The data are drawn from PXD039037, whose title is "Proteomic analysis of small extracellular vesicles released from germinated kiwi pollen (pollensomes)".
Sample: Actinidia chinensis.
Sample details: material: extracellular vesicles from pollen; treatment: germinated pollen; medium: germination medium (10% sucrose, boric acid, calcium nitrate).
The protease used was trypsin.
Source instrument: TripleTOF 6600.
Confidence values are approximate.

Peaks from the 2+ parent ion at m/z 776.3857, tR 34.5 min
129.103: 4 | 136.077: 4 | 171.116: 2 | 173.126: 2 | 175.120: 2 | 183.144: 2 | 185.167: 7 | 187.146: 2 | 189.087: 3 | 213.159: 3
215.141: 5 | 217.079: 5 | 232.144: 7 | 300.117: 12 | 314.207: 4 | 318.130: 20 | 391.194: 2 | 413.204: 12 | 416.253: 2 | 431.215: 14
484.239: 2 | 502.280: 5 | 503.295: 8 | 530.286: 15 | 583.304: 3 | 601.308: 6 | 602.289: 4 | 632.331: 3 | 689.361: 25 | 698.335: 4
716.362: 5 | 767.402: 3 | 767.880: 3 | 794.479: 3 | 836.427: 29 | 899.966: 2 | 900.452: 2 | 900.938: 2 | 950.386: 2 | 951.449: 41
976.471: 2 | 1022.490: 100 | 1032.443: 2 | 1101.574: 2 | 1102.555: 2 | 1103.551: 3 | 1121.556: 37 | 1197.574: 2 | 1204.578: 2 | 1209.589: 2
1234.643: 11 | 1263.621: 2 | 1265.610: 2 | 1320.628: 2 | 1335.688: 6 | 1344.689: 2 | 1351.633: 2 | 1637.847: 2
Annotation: 175.120 y1, 232.144 y2, 503.295 y5, 632.331 y6, 689.361 y7, 836.427 y8, 951.449 y9, 1022.490 y10, 1121.556 y11, 1234.643 y12, 1335.688 y13, 217.079 b2, 318.130 b3, 431.215 b4, 530.286 b5, 601.308 b6, 1320.628 b13, 1103.551 y11-H2O, 300.117 b3-H2O, 413.204 b4-H2O, 583.304 b6-H2O, 698.335 b7-H2O, 189.087 a2, 767.880 precursor-NH3++, 185.167 internal-LV-CO, 213.159 internal-LV, 215.141 internal-TL, 314.207 internal-TLV
Interpretation: TDTLVADFGESAIGR
How sure: 0.50
Could also be: TDTIVADFGESAIGR, probability 0.50
The I/L forms fit the peaks equally well.